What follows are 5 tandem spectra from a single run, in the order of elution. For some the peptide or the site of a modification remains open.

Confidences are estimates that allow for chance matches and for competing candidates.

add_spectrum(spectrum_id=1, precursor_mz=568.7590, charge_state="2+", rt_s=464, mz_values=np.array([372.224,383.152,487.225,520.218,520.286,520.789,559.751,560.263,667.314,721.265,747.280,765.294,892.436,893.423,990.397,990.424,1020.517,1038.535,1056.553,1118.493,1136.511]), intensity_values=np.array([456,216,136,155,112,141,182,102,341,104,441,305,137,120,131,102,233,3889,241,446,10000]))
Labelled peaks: y3 +PQK 372.224 | b5 487.225 | b7 +PT[Phospho] 765.294 | b7++ 383.152 | b9 +PQ 990.397 | b7-H3PO4 667.314 | b7-H2O 747.280 | b9-H3PO4 892.436 | p-H2O++ 559.751 | p 1136.511
Hits:
1. RGSGEPT[Phospho]PQK (0.85)
Mods: phosphorylation on T7 | Calculated monoisotopic mass: 1135.5023 Da | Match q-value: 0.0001 | Species: Homo sapiens

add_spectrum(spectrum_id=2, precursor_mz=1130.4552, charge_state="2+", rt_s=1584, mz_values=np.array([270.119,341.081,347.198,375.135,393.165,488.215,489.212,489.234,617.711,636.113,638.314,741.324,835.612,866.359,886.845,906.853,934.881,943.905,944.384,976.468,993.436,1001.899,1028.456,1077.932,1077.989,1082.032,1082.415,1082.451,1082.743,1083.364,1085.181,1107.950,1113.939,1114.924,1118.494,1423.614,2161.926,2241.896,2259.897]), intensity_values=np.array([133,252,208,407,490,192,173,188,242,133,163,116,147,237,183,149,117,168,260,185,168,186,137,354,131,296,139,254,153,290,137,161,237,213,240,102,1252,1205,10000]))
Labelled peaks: y4 393.165 | y16++ 886.845 | b3 +MQD 375.135 | b4 +I 488.215 | b8 944.384 | b19++ 1077.932 | y17-NH3++ 934.881 | p 2259.897
Hits:
1. MQDIPEETES[Phospho]RDGEAVASES (0.60)
2. MQDIPEET[Phospho]ESRDGEAVASES (0.20)
3. MQDIPEETESRDGEAVAS[Phospho]ES (0.05)
The site of the modification is ambiguous.
Species: Homo sapiens

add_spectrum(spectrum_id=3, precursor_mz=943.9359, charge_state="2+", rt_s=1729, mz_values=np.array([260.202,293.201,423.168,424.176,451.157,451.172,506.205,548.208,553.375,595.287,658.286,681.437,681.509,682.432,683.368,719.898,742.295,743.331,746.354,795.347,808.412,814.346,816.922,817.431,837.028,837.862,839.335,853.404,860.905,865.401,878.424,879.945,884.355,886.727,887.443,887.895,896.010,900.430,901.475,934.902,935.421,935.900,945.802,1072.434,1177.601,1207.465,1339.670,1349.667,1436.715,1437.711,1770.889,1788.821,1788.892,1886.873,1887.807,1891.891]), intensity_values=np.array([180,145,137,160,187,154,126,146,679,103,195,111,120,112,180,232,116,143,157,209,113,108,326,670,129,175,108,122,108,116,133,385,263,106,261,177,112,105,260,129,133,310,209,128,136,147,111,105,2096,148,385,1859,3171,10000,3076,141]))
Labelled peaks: y2 +LK 260.202 | y5 +PPV 553.375 | y6 +Q 681.437 | y11 1339.670 | y12 +P 1436.715 | y14++ +PV 816.922 | y15++ +S[Phospho] 900.430 | b4 451.157 | b5 +P 548.208 | b7 +YQ 839.335 | b14++ 814.346 | y14-NH3++ 808.412 | a4 423.168 | p-NH3++ 935.421 | p 1886.873 | y12 iso1 1437.711
Hits:
1. SS[Phospho]PVPYQDHDQPPVLK (0.75)
2. S[Phospho]SPVPYQDHDQPPVLK (0.15)
The site of the modification is ambiguous.
Species: Homo sapiens

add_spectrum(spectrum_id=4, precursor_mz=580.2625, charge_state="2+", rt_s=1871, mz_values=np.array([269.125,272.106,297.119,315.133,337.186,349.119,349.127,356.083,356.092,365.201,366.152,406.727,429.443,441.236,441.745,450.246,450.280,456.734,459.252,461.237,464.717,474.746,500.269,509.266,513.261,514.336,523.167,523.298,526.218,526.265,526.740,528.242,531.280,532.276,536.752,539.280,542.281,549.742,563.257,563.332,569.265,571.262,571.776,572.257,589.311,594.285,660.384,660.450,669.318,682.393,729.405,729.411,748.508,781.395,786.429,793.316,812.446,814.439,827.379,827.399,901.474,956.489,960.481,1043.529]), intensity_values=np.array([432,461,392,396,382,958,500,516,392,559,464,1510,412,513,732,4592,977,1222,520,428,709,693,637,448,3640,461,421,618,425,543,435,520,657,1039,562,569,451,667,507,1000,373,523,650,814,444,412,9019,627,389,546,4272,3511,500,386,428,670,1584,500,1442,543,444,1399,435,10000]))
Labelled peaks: y4 450.246 | y5 +L 563.332 | y6 +P 660.384 | y7 +S[Phospho] 827.379 | y8++ +T 464.717 | y10++ +GS 536.752 | y7-H3PO4 729.405 | y7-H3PO4++ 365.201 | y9-H3PO4++ 459.252 | b4-H2O 315.133 | b8-H3PO4 669.318 | p-H3PO4++ 531.280 | p-H2O++ 571.262 | int(STS[Phospho]) 356.083
Hits:
1. SGSTS[Phospho]PLGFAR (0.99)
Mods: phosphorylation on S5 | Calculated monoisotopic mass: 1158.5071 Da | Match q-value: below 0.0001 | Species: Homo sapiens

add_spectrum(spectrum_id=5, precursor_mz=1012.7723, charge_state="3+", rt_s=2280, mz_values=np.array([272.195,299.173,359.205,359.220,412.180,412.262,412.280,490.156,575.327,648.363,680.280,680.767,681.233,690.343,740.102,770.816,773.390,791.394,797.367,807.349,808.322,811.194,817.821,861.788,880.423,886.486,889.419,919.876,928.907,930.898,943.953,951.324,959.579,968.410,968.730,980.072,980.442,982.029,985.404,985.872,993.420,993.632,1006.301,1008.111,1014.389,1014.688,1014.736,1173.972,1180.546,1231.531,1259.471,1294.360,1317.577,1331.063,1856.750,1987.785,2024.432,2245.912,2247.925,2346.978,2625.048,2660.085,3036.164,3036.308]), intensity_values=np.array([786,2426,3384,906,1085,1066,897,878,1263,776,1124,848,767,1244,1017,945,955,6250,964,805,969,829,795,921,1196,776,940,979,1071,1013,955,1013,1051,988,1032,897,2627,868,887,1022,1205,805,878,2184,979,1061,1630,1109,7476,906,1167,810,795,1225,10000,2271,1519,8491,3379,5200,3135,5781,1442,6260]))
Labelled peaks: y3 +SPR 359.205 | y11 1259.471 | y17 1856.750 | y18++ +E 993.420 | y20 +PY 2245.912 | y21 +T 2346.978 | y21++ 1173.972 | y23 +YD 2625.048 | b3 +GIQ 299.173 | b4 +L 412.262 | b5 +Y 575.327 | b6 +D 690.343 | b7 +T 791.394 | b10 +PYE 1180.546 | y17-H2O++ 919.876 | b7-H2O 773.390 | b24-H2O 2660.085 | p 3036.308 | int(PEGQ) 412.180
Hits:
1. GIQLYDTPYEPEGQSVDSDSES[Phospho]TVSPR (0.35)
2. GIQLYDTPYEPEGQSVDSDS[Phospho]ESTVSPR (0.25)
3. GIQLYDTPYEPEGQSVDS[Phospho]DSESTVSPR (0.15)
4. GIQLYDTPYEPEGQSVDSDSEST[Phospho]VSPR (0.15)
The site of the modification is ambiguous.
Species: Homo sapiens

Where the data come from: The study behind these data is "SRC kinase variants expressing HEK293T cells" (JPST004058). Sample species: Homo sapiens. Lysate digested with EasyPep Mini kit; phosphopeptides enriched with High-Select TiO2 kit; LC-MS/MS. Experimental condition: strain: HEK293T; material: cell lysate; extract: TiO2 phosphopeptide enrichment; genotype: GFP only (control). Protein digestion was performed with trypsin.